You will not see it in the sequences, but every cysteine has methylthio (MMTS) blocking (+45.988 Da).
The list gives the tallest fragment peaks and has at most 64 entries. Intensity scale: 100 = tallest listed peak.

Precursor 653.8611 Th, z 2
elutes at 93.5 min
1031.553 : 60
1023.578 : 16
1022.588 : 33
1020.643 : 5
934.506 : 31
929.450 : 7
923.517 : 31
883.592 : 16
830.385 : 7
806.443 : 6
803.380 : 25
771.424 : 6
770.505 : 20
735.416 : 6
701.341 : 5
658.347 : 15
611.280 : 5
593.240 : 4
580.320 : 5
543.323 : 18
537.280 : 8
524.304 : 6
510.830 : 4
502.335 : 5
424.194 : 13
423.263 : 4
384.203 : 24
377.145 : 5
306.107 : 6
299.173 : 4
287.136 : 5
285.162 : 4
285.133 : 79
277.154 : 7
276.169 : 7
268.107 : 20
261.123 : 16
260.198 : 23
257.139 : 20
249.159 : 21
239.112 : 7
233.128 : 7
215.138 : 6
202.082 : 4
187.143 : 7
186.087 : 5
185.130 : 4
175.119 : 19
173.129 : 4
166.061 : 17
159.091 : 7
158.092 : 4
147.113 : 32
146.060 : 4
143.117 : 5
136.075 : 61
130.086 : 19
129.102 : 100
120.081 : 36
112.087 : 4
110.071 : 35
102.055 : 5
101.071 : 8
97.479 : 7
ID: FHVGQTLTYLK
Conf.: 0.99
Alternatives: n/a
Modified residues: none
Molecular formula: C62H95N15O16
Monoisotopic mass: 1305.7081 Da
Precursor error: -0.4 ppm
Share of listed intensity explained: 57%
Backbone bonds with an ion: 7 of 10
Protein match: Dol-P-Glc:Glc(2)Man(9)GlcNAc(2)-PP-Dol alpha-1,2-glucosyltransferase (DIE2, P50076)
Order not fixed by the main ion series: G4-L7
Ion assignments: 129.102 y1-H2O | 285.133 b2 | 136.075 immonium Y | 120.081 immonium F | 110.071 immonium H | 1022.588 y9 | 147.113 y1 | 923.517 y8 | 384.203 b3 | 260.198 y2 | 249.159 internal-YL-CO | 257.139 a2 | 130.086 y1-NH3 | 101.071 immonium Q | 277.154 internal-YL | 187.143 internal-TL-CO | 215.138 internal-TL | 524.304 y4 | 186.087 internal-GQ | 580.320 y10++ | 287.136 internal-GQT | 423.263 y3 | 158.092 internal-GQ-CO

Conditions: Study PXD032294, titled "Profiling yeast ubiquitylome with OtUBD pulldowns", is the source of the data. The sample was prepared from Saccharomyces cerevisiae. Sample details: material: whole cell lysate, affinity pulldown eluate; medium: YPD; time: mid-exponential phase. Digestion was done with trypsin. Note that the instrument was Q Exactive.